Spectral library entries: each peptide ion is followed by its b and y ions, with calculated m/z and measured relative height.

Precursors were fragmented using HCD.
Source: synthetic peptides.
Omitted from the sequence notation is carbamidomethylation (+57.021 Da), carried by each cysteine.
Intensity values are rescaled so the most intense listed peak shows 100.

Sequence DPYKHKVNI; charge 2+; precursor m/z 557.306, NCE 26
{213.087, 3%} [b2]
{246.145, 9%} [y2]
{345.213, 2%} [y3]
{376.150, 4%} [b3]
{385.203, 1%} [b6(2+)]
{434.737, 3%} [b7(2+)]
{451.266, 10%} [y7(2+)]
{473.308, 4%} [y4]
{491.759, 16%} [b8(2+)]
{499.793, 100%} [y8(2+)]
{504.245, 3%} [b4]
{610.367, 14%} [y5]
{738.462, 9%} [y6]
{769.399, 3%} [b6]
{868.468, 8%} [b7]
{901.525, 4%} [y7]

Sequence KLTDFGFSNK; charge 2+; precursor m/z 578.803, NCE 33
{147.113, 24%} [y1]
{242.186, 24%} [b2]
{261.156, 26%} [y2]
{343.234, 7%} [b3]
{348.188, 43%} [y3]
{458.261, 17%} [b4]
{495.256, 14%} [y4]
{552.278, 31%} [y5]
{605.329, 7%} [b5]
{662.351, 10%} [b6]
{699.346, 52%} [y6]
{809.419, 10%} [b7]
{814.373, 24%} [y7]
{896.451, 7%} [b8]
{915.421, 100%} [y8]
{1010.494, 10%} [b9]
{1028.505, 48%} [y9]

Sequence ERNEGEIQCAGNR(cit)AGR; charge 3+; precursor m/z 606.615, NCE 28
{175.119, 2%} [y1]
{232.140, 12%} [y2]
{286.151, 2%} [b2]
{303.178, 18%} [y3]
{316.167, 1%} [y6(2+)]
{351.686, 4%} [y7(2+)]
{358.154, 8%} [b6(2+)]
{400.194, 2%} [b3]
{414.696, 9%} [b7(2+)]
{431.701, 7%} [y8(2+)]
{460.263, 6%} [y4]
{478.725, 12%} [b8(2+)]
{495.730, 6%} [y9(2+)]
{529.237, 5%} [b4]
{558.741, 16%} [b9(2+)]
{574.306, 8%} [y5]
{586.258, 8%} [b5]
{594.259, 3%} [b10(2+)]
{631.327, 60%} [y6]
{702.364, 38%} [y7]
{715.301, 100%} [b6]
{828.385, 53%} [b7]
{862.395, 56%} [y8]
{956.443, 32%} [b8]
{990.453, 11%} [y9]
{1116.474, 5%} [b9]
{1187.511, 3%} [b10]
{1244.532, 2%} [b11]

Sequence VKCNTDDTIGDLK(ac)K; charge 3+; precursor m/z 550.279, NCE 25
{147.113, 6%} [y1]
{228.171, 1%} [b2]
{317.218, 2%} [y2]
{358.221, 13%} [y6(2+)]
{359.663, 6%} [b6(2+)]
{408.745, 2%} [y7(2+)]
{417.177, 2%} [b7(2+)]
{430.302, 6%} [y3]
{467.700, 15%} [b8(2+)]
{545.329, 7%} [y4]
{602.351, 100%} [y5]
{715.435, 20%} [y6]
{718.319, 2%} [b6]
{775.380, 2%} [y13(2+)]
{816.483, 3%} [y7]
{833.346, 7%} [b7]
{934.393, 34%} [b8]

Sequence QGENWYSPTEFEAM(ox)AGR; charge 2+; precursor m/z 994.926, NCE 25
{175.119, 2%} [y1]
{186.087, 4%} [b2]
{232.140, 9%} [y2]
{303.178, 11%} [y3]
{315.130, 11%} [b3]
{429.173, 13%} [b4]
{450.213, 7%} [y4]
{521.250, 16%} [y5]
{562.756, 2%} [y10(2+)]
{606.272, 3%} [y11(2+)]
{615.252, 12%} [b5]
{650.293, 12%} [y6]
{778.315, 18%} [b6]
{780.843, 2%} [y13(2+)]
{797.361, 17%} [y7]
{865.348, 14%} [b7]
{926.404, 6%} [y8]
{1027.451, 5%} [y9]
{1063.448, 1%} [b9]
{1124.504, 97%} [y10]
{1192.491, 2%} [b10]
{1211.536, 100%} [y11]
{1374.599, 49%} [y12]
{1468.602, 2%} [b12]
{1560.679, 9%} [y13]
{1674.722, 5%} [y14]

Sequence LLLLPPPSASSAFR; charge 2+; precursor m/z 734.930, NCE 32
{175.119, 3%} [y1]
{227.175, 49%} [b2]
{340.259, 40%} [b3]
{411.709, 7%} [y8(2+)]
{453.344, 2%} [b4]
{460.235, 31%} [y9(2+)]
{508.762, 48%} [y10(2+)]
{565.304, 2%} [y11(2+)]
{725.358, 2%} [y7]
{822.410, 13%} [y8]
{919.463, 16%} [y9]
{1016.516, 100%} [y10]
{1129.600, 5%} [y11]
{1242.684, 3%} [y12]

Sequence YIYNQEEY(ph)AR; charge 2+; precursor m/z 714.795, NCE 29
{175.119, 8%} [y1]
{246.156, 7%} [y2]
{277.155, 46%} [b2]
{438.168, 5%} [y6(2+)]
{440.218, 6%} [b3]
{489.186, 15%} [y3]
{495.190, 3%} [y7(2+)]
{554.261, 1%} [b4]
{576.721, 20%} [y8(2+)]
{618.228, 24%} [y4]
{633.264, 2%} [y9(2+)]
{682.320, 2%} [b5]
{747.271, 22%} [y5]
{875.329, 8%} [y6]
{989.372, 50%} [y7]
{1152.436, 100%} [y8]
{1265.520, 2%} [y9]

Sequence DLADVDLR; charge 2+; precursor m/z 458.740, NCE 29
{175.119, 4%} [y1]
{229.118, 38%} [b2]
{288.203, 44%} [y2]
{300.155, 5%} [b3]
{403.230, 9%} [y3]
{415.182, 2%} [b4]
{502.298, 22%} [y4]
{617.325, 38%} [y5]
{688.362, 100%} [y6]

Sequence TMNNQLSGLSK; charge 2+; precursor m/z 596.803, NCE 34
{147.113, 21%} [y1]
{233.095, 39%} [b2]
{234.145, 54%} [y2]
{347.138, 9%} [b3]
{347.229, 10%} [y3]
{404.250, 45%} [y4]
{423.738, 1%} [y8(2+)]
{461.181, 8%} [b4]
{480.759, 1%} [y9(2+)]
{491.282, 92%} [y5]
{546.279, 1%} [y10(2+)]
{589.240, 4%} [b5]
{604.366, 75%} [y6]
{702.324, 2%} [b6]
{732.425, 26%} [y7]
{846.468, 41%} [y8]
{960.511, 100%} [y9]
{1091.551, 4%} [y10]

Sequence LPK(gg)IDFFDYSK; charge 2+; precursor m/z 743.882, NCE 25
{147.113, 4%} [y1]
{211.144, 3%} [b2]
{234.145, 7%} [y2]
{397.208, 9%} [y3]
{453.282, 15%} [b3]
{512.235, 2%} [y4]
{545.782, 1%} [b8(2+)]
{566.366, 7%} [b4]
{638.814, 14%} [y9(2+)]
{659.304, 2%} [y5]
{670.830, 1%} [b10(2+)]
{681.393, 5%} [b5]
{687.340, 100%} [y10(2+)]
{806.372, 6%} [y6]
{828.461, 2%} [b6]
{921.399, 13%} [y7]
{975.530, 2%} [b7]
{1034.483, 18%} [y8]
{1090.557, 8%} [b8]
{1253.620, 5%} [b9]
{1276.621, 10%} [y9]
{1340.652, 3%} [b10]

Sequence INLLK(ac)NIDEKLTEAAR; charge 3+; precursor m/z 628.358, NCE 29
{175.119, 4%} [y1]
{228.134, 57%} [b2]
{246.156, 2%} [y2]
{317.193, 6%} [y3]
{341.218, 22%} [b3]
{394.735, 3%} [y7(2+)]
{446.236, 6%} [y4]
{454.302, 2%} [b4]
{459.256, 6%} [y8(2+)]
{516.770, 6%} [y9(2+)]
{547.283, 18%} [y5]
{573.312, 6%} [y10(2+)]
{624.408, 3%} [b5]
{630.333, 33%} [y11(2+)]
{660.367, 18%} [y6]
{715.386, 100%} [y12(2+)]
{738.451, 2%} [b6]
{771.928, 87%} [y13(2+)]
{788.462, 7%} [y7]
{819.459, 2%} [b14(2+)]
{828.470, 94%} [y14(2+)]
{885.491, 54%} [y15(2+)]
{917.505, 7%} [y8]
{1032.532, 16%} [y9]
{1145.616, 6%} [y10]
{1259.659, 11%} [y11]
{1429.765, 3%} [y12]

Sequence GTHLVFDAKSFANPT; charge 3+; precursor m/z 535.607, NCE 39
{120.066, 2%} [y1]
{159.076, 2%} [b2]
{217.118, 100%} [y2]
{296.135, 76%} [b3]
{409.219, 46%} [b4]
{485.261, 1%} [b9(2+)]
{508.288, 24%} [b5]
{528.777, 2%} [b10(2+)]
{549.267, 3%} [y5]
{602.311, 2%} [b11(2+)]
{655.356, 5%} [b6]
{770.383, 8%} [b7]
{841.420, 9%} [b8]